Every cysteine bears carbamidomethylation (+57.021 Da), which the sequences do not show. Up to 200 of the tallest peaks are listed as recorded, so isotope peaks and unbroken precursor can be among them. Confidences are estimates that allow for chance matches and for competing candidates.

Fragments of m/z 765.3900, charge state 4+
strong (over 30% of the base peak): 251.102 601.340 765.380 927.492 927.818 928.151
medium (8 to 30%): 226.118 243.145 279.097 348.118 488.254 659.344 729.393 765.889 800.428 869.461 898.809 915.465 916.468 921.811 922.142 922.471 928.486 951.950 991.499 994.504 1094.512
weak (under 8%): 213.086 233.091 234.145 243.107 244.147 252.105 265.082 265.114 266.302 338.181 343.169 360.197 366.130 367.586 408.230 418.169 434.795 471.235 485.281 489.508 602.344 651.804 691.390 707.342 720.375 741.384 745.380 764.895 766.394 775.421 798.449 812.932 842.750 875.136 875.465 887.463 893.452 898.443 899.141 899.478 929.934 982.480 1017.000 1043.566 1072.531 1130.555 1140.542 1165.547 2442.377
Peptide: DYSAYYRQIEELRSQIKDAQLQNAR (90%)
Mods: none; Molecular formula: C132H208N40O44; Share of listed intensity explained: 56%; Bonds covered: 10 of 24; Protein: Keratin, type I cytoskeletal 20 (KRT20, P35900); Location: 116-140; Species: Homo sapiens
Fragment matches:
243.107,int(QN)
251.102,a2+
252.105,a2+ iso1
279.097,b2+
343.169,y3-NH3+
348.118,b3-H2O+
360.197,y3+
366.130,b3+
471.235,y4-NH3+
485.281,int(LRSQ)
488.254,y4+
601.340,y5+
602.344,y5+ iso1
729.393,y6+
800.428,y7+
898.443,y8-NH3+
915.465,y8+
916.468,y8+ iso1
927.492,y23+++
927.818,y23+++ iso1
928.151,y23+++ iso2
928.486,y23+++ iso3
951.950,b15++
1043.566,y9+
1072.531,b17++

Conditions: Derived from Homo sapiens. Experimental condition: material: colon mucosa biopsy (sigmoid); clinical group: ulcerative colitis (non-inflamed tissue); method: nanoLC C18, Q Exactive Plus, positive DDA, label-free. Proteins were cut into peptides with trypsin. Fragmentation mode: HCD.